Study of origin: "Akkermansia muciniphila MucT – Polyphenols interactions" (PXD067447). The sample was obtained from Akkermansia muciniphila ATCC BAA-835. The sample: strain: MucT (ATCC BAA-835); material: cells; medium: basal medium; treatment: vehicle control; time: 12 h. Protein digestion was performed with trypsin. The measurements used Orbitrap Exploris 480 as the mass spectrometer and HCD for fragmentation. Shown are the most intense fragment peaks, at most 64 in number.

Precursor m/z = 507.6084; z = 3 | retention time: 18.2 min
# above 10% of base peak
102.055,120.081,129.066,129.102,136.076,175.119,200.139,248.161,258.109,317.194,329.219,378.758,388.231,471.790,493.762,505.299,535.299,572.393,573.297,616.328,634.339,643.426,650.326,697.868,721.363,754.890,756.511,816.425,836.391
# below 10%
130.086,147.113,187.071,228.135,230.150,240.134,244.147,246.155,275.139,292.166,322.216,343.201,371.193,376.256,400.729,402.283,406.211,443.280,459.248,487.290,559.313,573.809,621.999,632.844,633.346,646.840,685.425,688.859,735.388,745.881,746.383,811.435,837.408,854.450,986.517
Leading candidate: SKKEVLDADFAAAR, 99%
Calculated mass: 1519.7995 Da; Organism: Akkermansia muciniphila; Measured neutral mass: 1519.803 Da; Order not fixed by the main ion series: S1-L6
Ion assignments:
102.055 immonium E
120.081 immonium F
175.119 y1
228.135 b4-H2O(2+)
246.155 y2
317.194 y3
388.231 y4
400.729 b7(2+)
493.762 b9(2+)
535.299 y5
650.326 y6
685.425 b6
721.363 y7
836.391 y8
986.517 b9
Likely also present: YKNLNGLRGEFTEEKTK/4 at m/z 507.52, with y1 147.113, y2 248.161, b2 292.166, y3 376.256, b3 406.211, y4 505.299, y5 634.339, y6 735.388